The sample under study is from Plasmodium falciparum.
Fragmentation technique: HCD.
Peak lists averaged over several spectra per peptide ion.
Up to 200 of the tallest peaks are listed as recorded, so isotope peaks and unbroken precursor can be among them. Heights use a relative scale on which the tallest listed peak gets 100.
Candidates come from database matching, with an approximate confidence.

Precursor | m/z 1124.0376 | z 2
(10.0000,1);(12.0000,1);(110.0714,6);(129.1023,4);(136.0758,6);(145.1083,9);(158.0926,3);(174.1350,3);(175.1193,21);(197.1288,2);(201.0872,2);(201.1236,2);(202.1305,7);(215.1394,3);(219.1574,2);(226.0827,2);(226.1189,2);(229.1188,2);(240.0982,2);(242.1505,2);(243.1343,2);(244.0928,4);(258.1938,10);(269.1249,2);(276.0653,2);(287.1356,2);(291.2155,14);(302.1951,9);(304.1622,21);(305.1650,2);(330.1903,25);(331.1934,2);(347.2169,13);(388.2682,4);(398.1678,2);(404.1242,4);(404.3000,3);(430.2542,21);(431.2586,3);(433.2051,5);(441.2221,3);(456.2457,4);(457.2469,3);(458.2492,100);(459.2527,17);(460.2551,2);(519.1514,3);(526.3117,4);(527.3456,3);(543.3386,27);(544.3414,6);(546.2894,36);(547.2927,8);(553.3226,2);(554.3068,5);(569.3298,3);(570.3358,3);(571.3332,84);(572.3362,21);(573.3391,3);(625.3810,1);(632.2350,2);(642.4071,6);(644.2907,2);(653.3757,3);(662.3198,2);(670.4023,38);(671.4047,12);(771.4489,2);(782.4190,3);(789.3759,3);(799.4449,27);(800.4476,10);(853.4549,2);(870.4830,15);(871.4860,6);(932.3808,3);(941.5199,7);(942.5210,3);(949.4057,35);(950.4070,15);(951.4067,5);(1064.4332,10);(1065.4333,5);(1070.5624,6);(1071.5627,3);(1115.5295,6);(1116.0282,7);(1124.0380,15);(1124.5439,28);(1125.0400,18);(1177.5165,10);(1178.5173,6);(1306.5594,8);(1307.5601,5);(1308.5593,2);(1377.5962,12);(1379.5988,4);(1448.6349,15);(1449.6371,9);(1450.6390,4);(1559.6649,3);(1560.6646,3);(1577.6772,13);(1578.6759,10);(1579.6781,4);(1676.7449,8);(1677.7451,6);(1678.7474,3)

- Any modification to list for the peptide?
  Yes. Present: an iTRAQ 4-plex tag on the N-terminus and carbamidomethylation on C12.

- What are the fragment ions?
  - y1+, 175.12
- y2+, 304.16
- y3+, 433.21
- y4+, 546.29
- y6+, 789.38
- y7+, 949.41
- y8+, 1064.43
- y9+, 1177.52
- y10+, 1306.56
- y11+, 1377.60
- y12+, 1448.63
- y13+, 1577.68
- y14+, 1676.74
- b1+, 202.13
- b2+, 330.19
- b3+, 458.25
- b4+, 571.33
- b5+, 670.40
- b6+, 799.44
- b7+, 870.48
- b8+, 941.52
- b9+, 1070.56
- y1-NH3+, 158.09
- y2-NH3+, 287.14
- y5-NH3+, 644.29
- y7-NH3+, 932.38
- y13-H2O+, 1559.66
- b3-NH3+, 441.22
- b4-H2O+, 553.32
- b4-NH3+, 554.31
- b5-NH3+, 653.38
- b6-NH3+, 782.42
- b7-NH3+, 853.45
- a1+, 174.14
- a2+, 302.20
- a3+, 430.25
- a4+, 543.34
- a5+, 642.41
- a6+, 771.45
- precursor-NH3++, 1115.53
- precursor++, 1124.04
- internal EA, 201.09
- internal VE-CO, 201.12
- internal EI-CO, 215.14
- internal VE, 229.12
- internal QL, 242.15
- internal EI, 243.13
- internal QD, 244.09
- internal DC[Carbamidomethyl], 276.07
- internal DC[Carbamidomethyl]Q, 404.12
- internal DC[Carbamidomethyl]QD, 519.15
- whole tag, 145.11
- y2+ isotope, 305.17
- b2+ isotope, 331.19
- a3+ isotope, 431.26
- b3+ isotope, 459.25
- b3+ 2nd isotope, 460.26
- a4+ isotope, 544.34
- y4+ isotope, 547.29
- b4+ isotope, 572.34
- b4+ 2nd isotope, 573.34
- b5+ isotope, 671.40
- b6+ isotope, 800.45
- b7+ isotope, 871.49
- b8+ isotope, 942.52
- y7+ isotope, 950.41
- y7+ 2nd isotope, 951.41
- y8+ isotope, 1065.43
- b9+ isotope, 1071.56
- precursor-NH3++ isotope, 1116.03
- precursor++ isotope, 1124.54
- precursor++ 2nd isotope, 1125.04
- y9+ isotope, 1178.52
- y10+ isotope, 1307.56
- y10+ 2nd isotope, 1308.56
- y12+ isotope, 1449.64
- y12+ 2nd isotope, 1450.64
- y13-H2O+ isotope, 1560.66
- y13+ isotope, 1578.68
- y13+ 2nd isotope, 1579.68
- y14+ isotope, 1677.75
- y14+ 2nd isotope, 1678.75

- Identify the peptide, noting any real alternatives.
  [iTRAQ4plex]-GQQLVEAAEIDC[Carbamidomethyl]QDLEER [99%]

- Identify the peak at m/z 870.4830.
  Ion: b7+. m/z: 870.4830. Corresponds to the first 7 residues (GQQLVEA), charge 1+.

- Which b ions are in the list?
  b1, b2, b3, b4, b5, b6, b7, b8 and b9.